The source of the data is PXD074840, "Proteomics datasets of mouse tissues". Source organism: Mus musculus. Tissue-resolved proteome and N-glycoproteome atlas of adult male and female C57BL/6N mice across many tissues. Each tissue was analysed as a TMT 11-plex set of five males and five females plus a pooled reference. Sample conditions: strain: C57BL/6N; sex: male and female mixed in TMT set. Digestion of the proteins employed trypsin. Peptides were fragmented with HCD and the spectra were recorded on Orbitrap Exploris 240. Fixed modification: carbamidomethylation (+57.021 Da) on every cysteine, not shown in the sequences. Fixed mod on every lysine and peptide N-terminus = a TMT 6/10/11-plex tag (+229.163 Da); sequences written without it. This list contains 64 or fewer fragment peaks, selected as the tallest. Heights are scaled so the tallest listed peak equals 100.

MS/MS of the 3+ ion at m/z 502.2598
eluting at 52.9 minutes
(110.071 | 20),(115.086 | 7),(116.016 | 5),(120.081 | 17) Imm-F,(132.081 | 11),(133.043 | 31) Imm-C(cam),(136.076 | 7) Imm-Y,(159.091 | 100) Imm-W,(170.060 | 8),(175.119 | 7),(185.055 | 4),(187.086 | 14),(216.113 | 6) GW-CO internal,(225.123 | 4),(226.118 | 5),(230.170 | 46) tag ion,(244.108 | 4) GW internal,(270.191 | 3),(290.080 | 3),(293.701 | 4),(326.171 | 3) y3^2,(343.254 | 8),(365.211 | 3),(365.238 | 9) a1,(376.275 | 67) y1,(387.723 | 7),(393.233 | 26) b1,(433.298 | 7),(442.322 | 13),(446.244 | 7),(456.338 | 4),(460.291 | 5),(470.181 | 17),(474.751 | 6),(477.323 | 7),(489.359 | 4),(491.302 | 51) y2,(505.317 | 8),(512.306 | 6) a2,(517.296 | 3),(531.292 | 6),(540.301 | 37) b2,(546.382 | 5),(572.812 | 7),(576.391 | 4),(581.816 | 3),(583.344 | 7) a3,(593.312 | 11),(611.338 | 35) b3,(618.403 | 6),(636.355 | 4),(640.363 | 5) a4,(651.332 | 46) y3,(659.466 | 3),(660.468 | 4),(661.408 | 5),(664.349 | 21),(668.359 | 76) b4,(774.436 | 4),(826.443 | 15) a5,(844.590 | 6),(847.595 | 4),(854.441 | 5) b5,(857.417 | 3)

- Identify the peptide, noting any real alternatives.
  YFAGWCDK (very strong, 99%)

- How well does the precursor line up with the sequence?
  Taking 502.2601 as the calculated m/z, the error equals -0.7 ppm.